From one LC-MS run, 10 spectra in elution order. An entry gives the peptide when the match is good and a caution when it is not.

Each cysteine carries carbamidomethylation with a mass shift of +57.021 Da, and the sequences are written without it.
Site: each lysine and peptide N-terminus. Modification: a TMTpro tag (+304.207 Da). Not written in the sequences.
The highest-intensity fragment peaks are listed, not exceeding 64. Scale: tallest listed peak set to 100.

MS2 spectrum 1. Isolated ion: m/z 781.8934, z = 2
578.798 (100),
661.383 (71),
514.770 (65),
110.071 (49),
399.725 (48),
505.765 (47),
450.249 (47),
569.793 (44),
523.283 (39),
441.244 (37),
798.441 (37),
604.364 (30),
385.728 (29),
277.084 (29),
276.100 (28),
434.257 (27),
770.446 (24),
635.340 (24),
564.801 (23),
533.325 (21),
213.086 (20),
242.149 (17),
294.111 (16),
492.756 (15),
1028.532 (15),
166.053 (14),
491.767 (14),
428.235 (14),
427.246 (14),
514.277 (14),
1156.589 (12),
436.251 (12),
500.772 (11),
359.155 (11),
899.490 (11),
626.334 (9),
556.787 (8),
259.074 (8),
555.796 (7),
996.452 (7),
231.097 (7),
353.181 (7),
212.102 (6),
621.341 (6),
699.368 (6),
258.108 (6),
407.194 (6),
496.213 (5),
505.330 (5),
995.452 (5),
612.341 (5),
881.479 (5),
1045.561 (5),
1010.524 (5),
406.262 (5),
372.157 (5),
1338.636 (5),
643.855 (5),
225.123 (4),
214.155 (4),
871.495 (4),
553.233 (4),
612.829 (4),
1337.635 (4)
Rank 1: EVAGHTEQLQM[Oxidation] (prob. 99%)
Precursor neutral mass: 1561.772 Da
Fragment matches:
y1 +M[Oxidation] 166.053
y2 +Q 294.111
y3 +L 407.194
b1 +E 434.257
b2 +V 533.325
b3 +A 604.364
b4 +G 661.383
b5 +H 798.441
b5^2 399.725
b6 +T 899.490
b6^2 450.249
b7 +E 1028.532
b7^2 514.770
b8 +Q 1156.589
b8^2 578.798
b9^2 +L 635.340
b10^2 +Q 699.368
y2-H2O 276.100
y2-NH3 277.084
b6-H2O 881.479
b6-H2O^2 441.244
b7-H2O 1010.524
b7-H2O^2 505.765
b8-H2O^2 569.793
b9-H2O^2 626.334
a1 406.262
a2 505.330
a5 770.446
a6 871.495
TE-H2O internal 213.086
QL-CO internal 214.155
TE internal 231.097
QL internal 242.149
EQ internal 258.108
TEQ internal 359.155
HTEQ internal 496.213
imm. H 110.071

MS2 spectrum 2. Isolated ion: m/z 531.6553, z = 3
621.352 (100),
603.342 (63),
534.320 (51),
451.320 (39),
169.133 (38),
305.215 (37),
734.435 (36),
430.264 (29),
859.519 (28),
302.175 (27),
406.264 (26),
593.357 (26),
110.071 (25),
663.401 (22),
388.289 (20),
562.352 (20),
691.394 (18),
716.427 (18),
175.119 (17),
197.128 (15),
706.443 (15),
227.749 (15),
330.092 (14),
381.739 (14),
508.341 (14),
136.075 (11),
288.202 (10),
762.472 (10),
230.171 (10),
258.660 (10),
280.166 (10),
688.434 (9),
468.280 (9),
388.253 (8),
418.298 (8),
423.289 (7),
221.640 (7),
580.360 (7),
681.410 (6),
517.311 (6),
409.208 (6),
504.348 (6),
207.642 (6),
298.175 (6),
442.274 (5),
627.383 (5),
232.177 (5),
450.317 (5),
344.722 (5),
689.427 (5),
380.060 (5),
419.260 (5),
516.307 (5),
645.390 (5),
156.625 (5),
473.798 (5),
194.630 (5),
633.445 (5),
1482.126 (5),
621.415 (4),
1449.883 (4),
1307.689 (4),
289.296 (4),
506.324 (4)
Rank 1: none found
Precursor neutral mass: 1591.944 Da

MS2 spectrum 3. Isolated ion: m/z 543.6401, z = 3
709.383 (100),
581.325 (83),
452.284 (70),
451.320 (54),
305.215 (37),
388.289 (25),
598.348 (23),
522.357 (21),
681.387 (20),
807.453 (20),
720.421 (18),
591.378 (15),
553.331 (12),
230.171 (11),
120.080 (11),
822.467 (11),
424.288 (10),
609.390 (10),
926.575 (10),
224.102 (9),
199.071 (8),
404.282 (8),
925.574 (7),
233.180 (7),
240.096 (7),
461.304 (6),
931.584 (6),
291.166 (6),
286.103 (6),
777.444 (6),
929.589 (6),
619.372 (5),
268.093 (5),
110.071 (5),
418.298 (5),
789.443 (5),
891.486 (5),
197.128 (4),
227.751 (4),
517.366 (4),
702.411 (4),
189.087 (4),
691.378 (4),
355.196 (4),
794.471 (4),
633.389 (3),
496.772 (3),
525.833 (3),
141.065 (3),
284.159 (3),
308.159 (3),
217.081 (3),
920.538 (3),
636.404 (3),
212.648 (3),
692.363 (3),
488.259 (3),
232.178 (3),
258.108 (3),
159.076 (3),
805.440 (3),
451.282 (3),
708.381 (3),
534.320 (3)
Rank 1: FEQLSES[Dehydrated]AK (prob. 45%); or FEQLSE[Dehydrated]SAK (prob. 40%)
Localization is not certain.
Precursor neutral mass: 1627.898 Da
Fragment matches for the first candidate:
y1 +K 451.320
y2 +A 522.357
y3 +S[Dehydrated] 591.378
y4 +E 720.421
y5 +S 807.453
y6 +L 920.538
b1 +F 452.284
b2 +E 581.325
b3 +Q 709.383
b4 +L 822.467
y4-H2O 702.411
y5-H2O 789.443
b3-H2O 691.378
b3-NH3 692.363
b4-NH3 805.440
b5-H2O 891.486
a1 424.288
a2 553.331
a3 681.387
a4 794.471
S[Dehydrated]A internal 141.065
SE-CO internal 189.087
ES[Dehydrated] internal 199.071
SE internal 217.081
EQ-H2O internal 240.096
EQ internal 258.108
SES[Dehydrated]-H2O internal 268.093
SES[Dehydrated] internal 286.103
imm. F 120.080
cleaved tag 305.215

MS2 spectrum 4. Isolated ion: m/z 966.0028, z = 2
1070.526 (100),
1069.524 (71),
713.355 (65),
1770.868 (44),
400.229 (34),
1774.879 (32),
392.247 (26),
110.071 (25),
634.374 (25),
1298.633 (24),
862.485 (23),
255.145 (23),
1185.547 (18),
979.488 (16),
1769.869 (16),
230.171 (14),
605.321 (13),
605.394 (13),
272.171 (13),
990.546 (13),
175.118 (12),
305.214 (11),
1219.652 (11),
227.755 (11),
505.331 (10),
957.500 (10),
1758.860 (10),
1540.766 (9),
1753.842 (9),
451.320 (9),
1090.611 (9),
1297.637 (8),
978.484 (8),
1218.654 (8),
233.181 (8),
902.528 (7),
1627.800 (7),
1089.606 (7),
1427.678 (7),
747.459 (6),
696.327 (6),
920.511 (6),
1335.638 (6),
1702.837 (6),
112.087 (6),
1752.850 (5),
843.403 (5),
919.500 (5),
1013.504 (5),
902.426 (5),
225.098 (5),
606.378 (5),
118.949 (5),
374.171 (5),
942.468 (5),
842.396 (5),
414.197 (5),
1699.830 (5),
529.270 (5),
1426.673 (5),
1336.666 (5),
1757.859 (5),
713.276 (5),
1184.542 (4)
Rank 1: SLELN[Deamidated]GAVEPSEGAPR (prob. 99%)
Precursor neutral mass: 1929.991 Da
Fragment matches:
y1 +R 175.118
y2 +P 272.171
y4 +GA 400.229
y5 +E 529.270
y7 +PS 713.355
y8 +E 842.396
y11 +GAV 1069.524
y12 +N[Deamidated] 1184.542
y13 +L 1297.637
y14 +E 1426.673
b1 +S 392.247
b2 +L 505.331
b3 +E 634.374
b4 +L 747.459
b5 +N[Deamidated] 862.485
b6 +G 919.500
b7 +A 990.546
b8 +V 1089.606
b9 +E 1218.654
y2-NH3 255.145
y7-NH3 696.327
a3 606.378
precursor-NH3^2 957.500
imm. R-NH3 112.087
cleaved tag 305.214
b6 M+1 920.511
b8 M+1 1090.611
b9 M+1 1219.652
y14 M+1 1427.678

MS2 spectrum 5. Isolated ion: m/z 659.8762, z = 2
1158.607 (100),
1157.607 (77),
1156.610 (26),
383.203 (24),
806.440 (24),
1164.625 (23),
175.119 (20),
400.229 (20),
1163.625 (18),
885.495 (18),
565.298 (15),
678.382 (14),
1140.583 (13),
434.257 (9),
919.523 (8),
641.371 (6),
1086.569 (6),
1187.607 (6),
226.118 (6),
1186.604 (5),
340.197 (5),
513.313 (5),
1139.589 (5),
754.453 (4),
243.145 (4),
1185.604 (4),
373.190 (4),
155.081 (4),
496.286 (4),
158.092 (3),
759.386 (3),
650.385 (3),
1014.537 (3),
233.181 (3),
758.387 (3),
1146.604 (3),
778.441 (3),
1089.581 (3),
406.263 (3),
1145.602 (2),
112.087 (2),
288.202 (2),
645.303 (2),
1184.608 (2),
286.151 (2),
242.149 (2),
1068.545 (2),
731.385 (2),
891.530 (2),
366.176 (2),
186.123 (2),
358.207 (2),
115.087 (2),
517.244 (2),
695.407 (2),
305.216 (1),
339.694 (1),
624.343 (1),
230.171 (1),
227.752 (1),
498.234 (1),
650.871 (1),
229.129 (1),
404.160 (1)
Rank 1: EMIQLPGAR (prob. 99%)
Precursor neutral mass: 1317.738 Da
Fragment matches:
y1 +R 175.119
y4 +PGA 400.229
y5 +L 513.313
y6 +Q 641.371
y7 +I 754.453
y8 +M 885.495
b1 +E 434.257
b2 +M 565.298
b3 +I 678.382
b4 +Q 806.440
b5 +L 919.523
y1-NH3 158.092
y2-NH3 229.129
y3-NH3 286.151
y4-NH3 383.203
y5-NH3 496.286
y6-NH3 624.343
a1 406.263
a3 650.385
a4 778.441
a5 891.530
precursor-H2O^2 650.871
PGA internal 226.118
MIQ internal 373.190
imm. R-NH3 112.087
cleaved tag 305.216

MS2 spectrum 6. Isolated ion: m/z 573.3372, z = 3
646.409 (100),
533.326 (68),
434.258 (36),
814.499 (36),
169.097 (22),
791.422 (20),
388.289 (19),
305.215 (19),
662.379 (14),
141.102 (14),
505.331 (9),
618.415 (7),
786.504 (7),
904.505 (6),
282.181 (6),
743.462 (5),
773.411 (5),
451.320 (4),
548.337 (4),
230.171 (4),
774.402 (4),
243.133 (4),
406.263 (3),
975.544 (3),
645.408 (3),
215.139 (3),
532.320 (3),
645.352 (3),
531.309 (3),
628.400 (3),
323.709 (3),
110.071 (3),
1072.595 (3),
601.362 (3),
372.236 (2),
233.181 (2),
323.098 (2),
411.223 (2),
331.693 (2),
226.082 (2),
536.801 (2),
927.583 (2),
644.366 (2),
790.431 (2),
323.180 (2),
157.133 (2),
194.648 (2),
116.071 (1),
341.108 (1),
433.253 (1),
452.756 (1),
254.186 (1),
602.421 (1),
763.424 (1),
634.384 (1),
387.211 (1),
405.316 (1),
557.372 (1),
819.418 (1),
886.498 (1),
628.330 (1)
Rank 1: EVLPALENN[Ammonia-loss]K (prob. 75%)
Precursor neutral mass: 1716.990 Da
Fragment matches:
y1 +K 451.320
y2 +N[Ammonia-loss] 548.337
y3 +N 662.379
y3^2 331.693
y4 +E 791.422
y5 +L 904.505
y5^2 452.756
y6 +A 975.544
y7 +P 1072.595
y7^2 536.801
b1 +E 434.258
b2 +V 533.326
b3 +L 646.409
b4 +P 743.462
b5 +A 814.499
b6 +L 927.583
y2-NH3 531.309
y3-H2O 644.366
y3-NH3 645.352
y3-NH3^2 323.180
y4-H2O 773.411
y4-NH3 774.402
y4-H2O^2 387.211
y5-H2O 886.498
b3-H2O 628.400
a1 406.263
a2 505.331
a3 618.415
a5 786.504
PA-CO internal 141.102
PA internal 169.097
LE-CO internal 215.139
LE internal 243.133
LPA internal 282.181
ENN[Ammonia-loss]-H2O internal 323.098
ENN[Ammonia-loss] internal 341.108
PALE internal 411.223
cleaved tag 305.215

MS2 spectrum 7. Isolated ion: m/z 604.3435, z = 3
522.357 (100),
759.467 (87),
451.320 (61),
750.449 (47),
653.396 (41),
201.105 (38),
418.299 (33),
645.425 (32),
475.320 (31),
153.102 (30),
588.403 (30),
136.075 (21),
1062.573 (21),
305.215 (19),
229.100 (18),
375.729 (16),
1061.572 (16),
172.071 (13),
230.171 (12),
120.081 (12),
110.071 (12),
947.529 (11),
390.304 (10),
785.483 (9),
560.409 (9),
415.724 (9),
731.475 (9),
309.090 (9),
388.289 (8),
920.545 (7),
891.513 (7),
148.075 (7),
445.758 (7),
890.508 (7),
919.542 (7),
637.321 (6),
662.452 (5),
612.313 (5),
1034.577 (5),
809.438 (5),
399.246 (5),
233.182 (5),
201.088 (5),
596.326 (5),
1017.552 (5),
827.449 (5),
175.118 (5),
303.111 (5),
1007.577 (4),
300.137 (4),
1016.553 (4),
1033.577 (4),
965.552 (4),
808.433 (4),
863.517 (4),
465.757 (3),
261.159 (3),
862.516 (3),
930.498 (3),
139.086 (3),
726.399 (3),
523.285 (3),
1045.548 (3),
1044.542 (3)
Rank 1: IGLGNMGNPMAK (prob. 99%)
Precursor neutral mass: 1810.009 Da
Fragment matches:
y1 +K 451.320
y2 +A 522.357
y3 +M 653.396
y4 +P 750.449
y4^2 375.729
y9^2 612.313
b1 +I 418.299
b2 +G 475.320
b3 +L 588.403
b4 +G 645.425
b5 +N 759.467
b6 +M 890.508
b7 +G 947.529
b8 +N 1061.572
b7-NH3 930.498
b8-NH3 1044.542
a1 390.304
a3 560.409
a5 731.475
a6 862.516
a8 1033.577
GN internal 172.071
PM-CO internal 201.105
PM internal 229.100
PMA internal 300.137
GNM internal 303.111
cleaved tag 305.215
b6 M+1 891.513
b8-NH3 M+1 1045.548
b8 M+1 1062.573

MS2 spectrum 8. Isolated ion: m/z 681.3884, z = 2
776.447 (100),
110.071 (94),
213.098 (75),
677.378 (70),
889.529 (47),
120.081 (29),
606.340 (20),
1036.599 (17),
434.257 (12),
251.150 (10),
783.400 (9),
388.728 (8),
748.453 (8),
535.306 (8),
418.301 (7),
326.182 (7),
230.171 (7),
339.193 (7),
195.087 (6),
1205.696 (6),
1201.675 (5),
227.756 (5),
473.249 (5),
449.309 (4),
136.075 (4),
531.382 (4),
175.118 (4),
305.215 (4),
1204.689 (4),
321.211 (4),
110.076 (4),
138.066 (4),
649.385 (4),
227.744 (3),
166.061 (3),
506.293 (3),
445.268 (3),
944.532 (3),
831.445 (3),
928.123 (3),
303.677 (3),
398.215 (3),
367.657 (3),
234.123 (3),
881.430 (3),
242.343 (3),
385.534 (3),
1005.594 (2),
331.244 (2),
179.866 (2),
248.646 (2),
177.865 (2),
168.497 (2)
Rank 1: ETAAVIFLHG (prob. 99%)
Precursor neutral mass: 1360.762 Da
Fragment matches:
y2 +HG 213.098
y3 +L 326.182
y4 +F 473.249
b1 +E 434.257
b2 +T 535.306
b3 +A 606.340
b4 +A 677.378
b5 +V 776.447
b6 +I 889.529
b7 +F 1036.599
y2-H2O 195.087
a4 649.385
a5 748.453
LH internal 251.150
FLH internal 398.215
imm. H 110.071
imm. F 120.081
cleaved tag 305.215

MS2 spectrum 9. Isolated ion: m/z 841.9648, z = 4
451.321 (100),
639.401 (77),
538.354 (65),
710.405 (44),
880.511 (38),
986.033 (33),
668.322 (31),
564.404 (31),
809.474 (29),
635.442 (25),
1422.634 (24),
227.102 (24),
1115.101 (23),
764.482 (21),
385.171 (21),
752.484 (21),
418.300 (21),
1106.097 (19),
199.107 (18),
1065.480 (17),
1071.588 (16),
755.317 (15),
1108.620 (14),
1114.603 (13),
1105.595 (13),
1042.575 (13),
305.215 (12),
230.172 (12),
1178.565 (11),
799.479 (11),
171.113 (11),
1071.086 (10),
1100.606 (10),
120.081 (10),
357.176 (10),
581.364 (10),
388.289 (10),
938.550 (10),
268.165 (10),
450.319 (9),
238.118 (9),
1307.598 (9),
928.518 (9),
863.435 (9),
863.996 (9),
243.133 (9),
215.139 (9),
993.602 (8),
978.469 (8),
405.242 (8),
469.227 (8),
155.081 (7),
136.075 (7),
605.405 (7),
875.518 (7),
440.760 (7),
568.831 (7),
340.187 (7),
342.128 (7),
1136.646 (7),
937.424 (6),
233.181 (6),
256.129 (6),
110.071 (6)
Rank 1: LYEVAIDGKEEDLGSPTGELTSK selected as M+1 (prob. 99%)
Precursor neutral mass: 3363.830 Da (M+1 peak)
Fragment matches:
y1 +K 451.321
y2 +S 538.354
y3 +T 639.401
y4 +L 752.484
y6 +GE 938.550
y8 +PT 1136.646
y8^2 568.831
b1 +L 418.300
b2 +Y 581.364
b3 +E 710.405
b4 +V 809.474
b5 +A 880.511
b6 +I 993.602
b7 +D 1108.620
b9^2 +GK 799.479
b10^2 +E 863.996
b11^2 +E 928.518
b12^2 +D 986.033
b13^2 +L 1042.575
b14^2 +G 1071.086
b15^2 +S 1114.603
b15-H2O^2 1105.595
b15-NH3^2 1106.097
VA internal 171.113
PT internal 199.107
LT internal 215.139
PTG-H2O internal 238.118
EL internal 243.133
PTG internal 256.129
AIDG internal 357.176
PTGE internal 385.171
imm. Y 136.075
cleaved tag 305.215
b14^2 M+1 1071.588
b15^2 M+1 1115.101

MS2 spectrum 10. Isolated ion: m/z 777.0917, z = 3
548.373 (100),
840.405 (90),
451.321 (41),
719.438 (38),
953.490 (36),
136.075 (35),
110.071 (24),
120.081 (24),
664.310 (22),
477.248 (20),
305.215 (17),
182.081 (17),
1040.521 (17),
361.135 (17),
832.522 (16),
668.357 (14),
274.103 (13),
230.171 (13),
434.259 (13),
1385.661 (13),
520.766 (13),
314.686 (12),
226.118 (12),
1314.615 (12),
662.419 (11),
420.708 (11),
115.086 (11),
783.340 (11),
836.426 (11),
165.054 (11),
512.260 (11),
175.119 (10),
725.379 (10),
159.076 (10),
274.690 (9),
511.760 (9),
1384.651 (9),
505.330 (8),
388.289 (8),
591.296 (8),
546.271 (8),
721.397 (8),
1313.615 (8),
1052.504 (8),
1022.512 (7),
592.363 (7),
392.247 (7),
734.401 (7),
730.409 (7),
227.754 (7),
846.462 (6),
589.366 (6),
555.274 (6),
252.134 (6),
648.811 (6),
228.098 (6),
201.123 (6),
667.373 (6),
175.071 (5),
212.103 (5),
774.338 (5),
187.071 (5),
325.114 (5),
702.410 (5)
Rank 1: ESFGDLSSADAILGNPK (prob. 99%)
Precursor neutral mass: 2328.253 Da
Fragment matches:
y1 +K 451.321
y2 +P 548.373
y2^2 274.690
y3 +N 662.419
y4 +G 719.438
y5 +L 832.522
b1 +E 434.259
b3 +SF 668.357
b4 +G 725.379
b5 +D 840.405
b6 +L 953.490
b7 +S 1040.521
b10 +SAD 1313.615
b11 +A 1384.651
y4-NH3 702.410
b7-H2O 1022.512
SA internal 159.076
SS internal 175.071
AD internal 187.071
LS internal 201.123
NP internal 212.103
SAD internal 274.103
SSAD internal 361.135
imm. F 120.081
cleaved tag 305.215
b10 M+1 1314.615
b11 M+1 1385.661

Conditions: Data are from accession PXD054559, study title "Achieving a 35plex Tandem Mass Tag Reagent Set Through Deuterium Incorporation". Sample from Homo sapiens. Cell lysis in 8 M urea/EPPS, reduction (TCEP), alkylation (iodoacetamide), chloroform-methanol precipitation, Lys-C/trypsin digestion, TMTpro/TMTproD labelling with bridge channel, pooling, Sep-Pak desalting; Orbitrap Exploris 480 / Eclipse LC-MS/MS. Experimental condition: material: cells. Proteolysis: trypsin. Fragmentation | HCD.